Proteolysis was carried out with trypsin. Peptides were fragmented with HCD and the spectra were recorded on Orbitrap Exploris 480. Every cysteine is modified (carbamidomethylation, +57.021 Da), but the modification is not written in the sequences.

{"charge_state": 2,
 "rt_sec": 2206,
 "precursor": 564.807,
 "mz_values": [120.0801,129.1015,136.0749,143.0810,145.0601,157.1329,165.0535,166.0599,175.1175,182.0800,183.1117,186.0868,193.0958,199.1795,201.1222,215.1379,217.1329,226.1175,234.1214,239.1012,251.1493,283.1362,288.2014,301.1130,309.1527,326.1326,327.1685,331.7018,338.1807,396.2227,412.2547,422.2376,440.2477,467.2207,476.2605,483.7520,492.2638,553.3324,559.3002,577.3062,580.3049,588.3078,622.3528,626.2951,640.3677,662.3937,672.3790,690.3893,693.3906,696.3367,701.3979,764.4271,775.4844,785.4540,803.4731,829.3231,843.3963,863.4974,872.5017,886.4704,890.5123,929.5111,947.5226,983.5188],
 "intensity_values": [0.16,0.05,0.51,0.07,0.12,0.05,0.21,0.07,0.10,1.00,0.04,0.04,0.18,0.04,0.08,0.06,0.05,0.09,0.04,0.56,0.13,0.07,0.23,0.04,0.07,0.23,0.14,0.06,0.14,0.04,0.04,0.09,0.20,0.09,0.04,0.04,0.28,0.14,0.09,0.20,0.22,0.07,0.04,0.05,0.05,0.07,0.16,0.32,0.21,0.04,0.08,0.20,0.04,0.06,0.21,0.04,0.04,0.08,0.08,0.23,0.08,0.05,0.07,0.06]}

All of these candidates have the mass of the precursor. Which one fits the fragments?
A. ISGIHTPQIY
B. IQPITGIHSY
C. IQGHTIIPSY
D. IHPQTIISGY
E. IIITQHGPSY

D
Matching b and y ions: 3 for A, 3 for B, 3 for C, 10 for D and 2 for E.

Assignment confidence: near certain
Peak labels: y1 = 182.0800 | y2 = 239.1012 | y3 = 326.1326 | b2 = 251.1493 | b4 = 476.2605 | b5 = 577.3062 | b6 = 690.3893 | b7 = 803.4731 | b8 = 890.5123 | b9 = 947.5226 | b5-H2O = 559.3002 | b6-H2O = 672.3790 | b8-H2O = 872.5017 | b9-H2O = 929.5111 | a6 = 662.3937 | int(SG) = 145.0601 | int(IS-H2O) = 183.1117 | int(IS) = 201.1222 | int(TI) = 215.1379 | int(PQ) = 226.1175 | int(PQTI) = 440.2477 | int(PQTII) = 553.3324 | int(PQTIIS) = 640.3677 | Imm-Y = 136.0749